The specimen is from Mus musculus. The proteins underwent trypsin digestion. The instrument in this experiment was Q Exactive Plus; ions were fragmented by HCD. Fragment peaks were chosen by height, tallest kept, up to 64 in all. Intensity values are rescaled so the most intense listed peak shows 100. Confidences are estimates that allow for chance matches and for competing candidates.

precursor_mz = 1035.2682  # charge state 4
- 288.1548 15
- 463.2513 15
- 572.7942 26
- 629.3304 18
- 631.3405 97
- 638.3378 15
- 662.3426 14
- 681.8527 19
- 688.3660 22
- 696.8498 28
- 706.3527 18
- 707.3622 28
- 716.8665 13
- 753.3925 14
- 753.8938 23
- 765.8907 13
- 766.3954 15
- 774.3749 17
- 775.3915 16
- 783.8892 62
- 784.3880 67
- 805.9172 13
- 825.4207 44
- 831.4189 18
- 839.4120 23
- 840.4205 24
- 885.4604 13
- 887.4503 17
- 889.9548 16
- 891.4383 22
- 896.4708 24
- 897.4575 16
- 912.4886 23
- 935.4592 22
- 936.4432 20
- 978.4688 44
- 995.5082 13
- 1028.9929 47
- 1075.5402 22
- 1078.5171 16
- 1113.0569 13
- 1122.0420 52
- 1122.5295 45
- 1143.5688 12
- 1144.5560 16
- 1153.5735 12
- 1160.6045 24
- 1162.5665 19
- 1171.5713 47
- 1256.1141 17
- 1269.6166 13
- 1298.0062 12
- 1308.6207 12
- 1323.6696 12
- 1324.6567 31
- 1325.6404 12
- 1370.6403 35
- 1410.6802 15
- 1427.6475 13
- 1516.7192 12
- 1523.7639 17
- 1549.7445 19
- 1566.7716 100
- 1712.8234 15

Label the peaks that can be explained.
1566.7716 -> y14, 631.3405 -> y6, 784.3880 -> y14++ iso1, 783.8892 -> y14++, 1122.0420 -> y21++, 1028.9929 -> y19++, 1171.5713 -> y22++, 825.4207 -> y7, 978.4688 -> y18++, 1370.6403 -> y12, 696.8498 -> b13-H2O++, 840.4205 -> b16-H2O++, 1160.6045 -> b11, 896.4708 -> y8, 753.8938 -> b14-NH3++, 839.4120 -> y15-NH3++, 688.3660 -> b6, 891.4383 -> y16++, 1162.5665 -> y22-H2O++, 1549.7445 -> y14-NH3, 1523.7639 -> b14, 1256.1141 -> y24-NH3++, 889.9548 -> b17-H2O++, 1078.5171 -> y20++, 1410.6802 -> b13, 288.1548 -> SLS internal, 463.2513 -> y4, 662.3426 -> b12++, 753.3925 -> b14-H2O++, 995.5082 -> y9, 805.9172 -> b15++, 885.4604 -> b8-H2O, 1269.6166 -> y11, 1323.6696 -> b12, 1143.5688 -> b11-NH3

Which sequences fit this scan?
TFPSVRQSSGLYSLSSVVSVTSSSQPVTC(cam)NVAH(cam)PATNTK - fairly confident